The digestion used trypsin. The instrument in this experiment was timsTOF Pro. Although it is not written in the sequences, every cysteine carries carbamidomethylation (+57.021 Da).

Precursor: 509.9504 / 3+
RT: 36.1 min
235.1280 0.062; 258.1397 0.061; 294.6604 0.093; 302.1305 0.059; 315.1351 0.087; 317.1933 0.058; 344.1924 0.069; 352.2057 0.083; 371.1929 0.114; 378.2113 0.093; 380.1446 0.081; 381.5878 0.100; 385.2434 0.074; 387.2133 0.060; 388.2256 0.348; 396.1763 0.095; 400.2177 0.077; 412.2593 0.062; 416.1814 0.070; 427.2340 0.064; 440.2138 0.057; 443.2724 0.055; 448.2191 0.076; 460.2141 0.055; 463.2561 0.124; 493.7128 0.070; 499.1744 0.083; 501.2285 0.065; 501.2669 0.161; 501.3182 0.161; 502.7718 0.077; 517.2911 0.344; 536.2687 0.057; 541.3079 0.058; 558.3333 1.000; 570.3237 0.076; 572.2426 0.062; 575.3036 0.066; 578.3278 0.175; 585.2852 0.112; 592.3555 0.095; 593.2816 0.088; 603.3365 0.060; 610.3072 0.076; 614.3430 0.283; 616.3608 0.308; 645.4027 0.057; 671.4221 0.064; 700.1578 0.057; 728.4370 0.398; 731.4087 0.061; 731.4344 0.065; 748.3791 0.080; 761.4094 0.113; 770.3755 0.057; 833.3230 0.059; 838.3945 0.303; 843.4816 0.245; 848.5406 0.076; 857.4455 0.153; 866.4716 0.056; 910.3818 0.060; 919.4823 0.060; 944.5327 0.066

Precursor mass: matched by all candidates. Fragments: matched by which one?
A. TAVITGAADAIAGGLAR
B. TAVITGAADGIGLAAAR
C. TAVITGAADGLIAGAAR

B, which is TAVITGAADGIGLAAAR.

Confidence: near certain, 99%
Peaks accounted for: y3 at 317.1933 | b4 at 385.2434 | y4 at 388.2256 | y5 at 501.3182 | y6-NH3 at 541.3079 | y6 at 558.3333 | b7 at 614.3430 | y7 at 671.4221 | y8 at 728.4370 | y9 at 843.4816 | b10 at 857.4455